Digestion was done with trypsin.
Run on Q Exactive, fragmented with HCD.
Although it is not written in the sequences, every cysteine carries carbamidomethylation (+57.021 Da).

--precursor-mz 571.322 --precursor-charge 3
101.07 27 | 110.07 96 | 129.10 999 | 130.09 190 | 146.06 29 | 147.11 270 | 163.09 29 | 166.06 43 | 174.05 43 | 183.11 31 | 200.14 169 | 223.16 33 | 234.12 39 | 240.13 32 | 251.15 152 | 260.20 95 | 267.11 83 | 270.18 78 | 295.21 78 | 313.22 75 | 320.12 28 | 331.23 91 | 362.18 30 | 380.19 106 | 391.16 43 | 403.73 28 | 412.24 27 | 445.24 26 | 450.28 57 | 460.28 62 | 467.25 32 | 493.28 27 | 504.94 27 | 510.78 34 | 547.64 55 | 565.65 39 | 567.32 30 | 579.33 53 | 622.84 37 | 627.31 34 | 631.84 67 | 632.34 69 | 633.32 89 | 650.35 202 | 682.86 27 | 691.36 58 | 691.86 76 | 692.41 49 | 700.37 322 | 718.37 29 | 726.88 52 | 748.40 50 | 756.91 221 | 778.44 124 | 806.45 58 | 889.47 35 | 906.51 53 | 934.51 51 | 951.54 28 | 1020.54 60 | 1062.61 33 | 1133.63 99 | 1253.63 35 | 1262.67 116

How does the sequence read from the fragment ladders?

Since the precursor at m/z 571.322 has charge 3+, its neutral mass is 1710.944 Da.

Starting from water plus a proton (19.018), the y series reads from the C-terminus:
y1 147.11: +128.09 = K
y2 260.20: +113.09 = L/I
y3 331.23: +71.03 = A
y4 460.28: +129.05 = E
y5 650.35: +190.07 = W(+3.99)
y6 778.44: +128.09 = K
y7 906.51: +128.07 = Q
y8 1020.54: +114.03 = N
y9 1133.63: +113.09 = L/I
y10 1262.67: +129.04 = E
From: last y ion; to: whole peptide (MH+); difference: 449.28 = an unassigned stretch

From the N-terminus, the b series, with one proton (1.007) as its origin:
b2 200.14: +199.13 = maybe A + K; order not shown
b3 313.22: +113.08 = L/I
b4 450.28: +137.06 = H
b5 579.33: +129.05 = E
b6 692.41: +113.08 = L/I
b7 806.45: +114.04 = N
b8 934.51: +128.06 = Q
b9 1062.61: +128.10 = K

That gives <gap 199.13>LHELNQKW(kyn)EALK; these steps do not settle the rest. I and L are not distinguished.

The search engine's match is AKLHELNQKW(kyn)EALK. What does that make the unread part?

199.13 = AK (calculated 199.132)
The whole peptide comes to 1710.942 Da, against 1710.944 measured.

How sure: 90%
Marked peaks:
| m/z | ion |
|---|---|
| 147.11 | y1 |
| 260.20 | y2 |
| 331.23 | y3 |
| 460.28 | y4 |
| 650.35 | y5 |
| 778.44 | y6 |
| 906.51 | y7 |
| 1020.54 | y8 |
| 510.78 | y8(2+) |
| 1133.63 | y9 |
| 567.32 | y9(2+) |
| 1262.67 | y10 |
| 631.84 | y10(2+) |
| 700.37 | y11(2+) |
| 467.25 | y11(3+) |
| 756.91 | y12(2+) |
| 504.94 | y12(3+) |
| 547.64 | y13(3+) |
| 200.14 | b2 |
| 313.22 | b3 |
| 450.28 | b4 |
| 579.33 | b5 |
| 692.41 | b6 |
| 806.45 | b7 |
| 403.73 | b7(2+) |
| 934.51 | b8 |
| 1062.61 | b9 |
| 691.36 | b11(2+) |
| 726.88 | b12(2+) |
| 129.10 | y1-H2O |
| 130.09 | y1-NH3 |
| 632.34 | y5-H2O |
| 633.32 | y5-NH3 |
| 889.47 | y7-NH3 |
| 445.24 | y7-NH3(2+) |
| 622.84 | y10-H2O(2+) |
| 691.86 | y11-NH3(2+) |
| 748.40 | y12-NH3(2+) |
| 183.11 | b2-NH3 |
| 295.21 | b3-H2O |
| 682.86 | b11-NH3(2+) |
| 718.37 | b12-NH3(2+) |
| 565.65 | prec-NH3(3+) |
| 223.16 | internal LH-CO |
| 251.15 | internal LH |
| 267.11 | internal HE |
| 320.12 | internal W(kyn)E |
| 362.18 | internal LHE-H2O |
| 380.19 | internal LHE |
| 391.16 | internal W(kyn)EA |
| 493.28 | internal LHEL |
| 101.07 | immonium Q |
| 110.07 | immonium H |